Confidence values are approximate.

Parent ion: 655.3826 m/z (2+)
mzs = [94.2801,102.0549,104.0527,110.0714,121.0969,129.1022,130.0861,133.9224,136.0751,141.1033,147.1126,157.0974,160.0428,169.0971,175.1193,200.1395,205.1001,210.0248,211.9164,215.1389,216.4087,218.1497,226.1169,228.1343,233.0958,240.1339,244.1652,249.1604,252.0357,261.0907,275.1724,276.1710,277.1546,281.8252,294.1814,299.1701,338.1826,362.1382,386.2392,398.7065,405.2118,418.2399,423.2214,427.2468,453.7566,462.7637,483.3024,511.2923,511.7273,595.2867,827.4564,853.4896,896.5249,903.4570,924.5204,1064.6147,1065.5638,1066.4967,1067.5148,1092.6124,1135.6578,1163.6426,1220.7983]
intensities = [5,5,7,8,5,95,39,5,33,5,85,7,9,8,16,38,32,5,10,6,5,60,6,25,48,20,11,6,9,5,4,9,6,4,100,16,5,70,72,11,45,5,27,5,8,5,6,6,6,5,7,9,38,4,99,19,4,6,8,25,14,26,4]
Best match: NIVRPVSSAPAAK
Chance of being right: 99%
Other possibilities: n/a
Modifications: none
Calculated mass: 1308.7514 Da
Error: -0.6 ppm
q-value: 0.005
Matched peaks: 147.1126 is y1, 218.1497 is y2, 386.2392 is y4, 827.4564 is y9, 228.1343 is b2, 483.3024 is b4, 853.4896 is b8, 427.2468 is b8++, 924.5204 is b9, 462.7637 is b9++, 511.2923 is b10++, 1092.6124 is b11, 1163.6426 is b12, 129.1022 is y1-H2O, 130.0861 is y1-NH3, 1064.6147 is y11-H2O, 418.2399 is b8-H2O++, 453.7566 is b9-H2O++, 200.1395 is a2, 896.5249 is a9, 1135.6578 is a12, 141.1033 is AP-CO internal, 169.0971 is AP internal, 240.1339 is APA internal

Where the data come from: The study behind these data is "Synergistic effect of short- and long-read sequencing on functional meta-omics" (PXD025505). Recorded for this sample: organism: human gut metagenome; material: feces; clinical group: healthy; extract: protein fraction from sequential DNA/RNA/protein extraction, in-gel tryptic digest. Digest: trypsin. The data come from Q Exactive HF.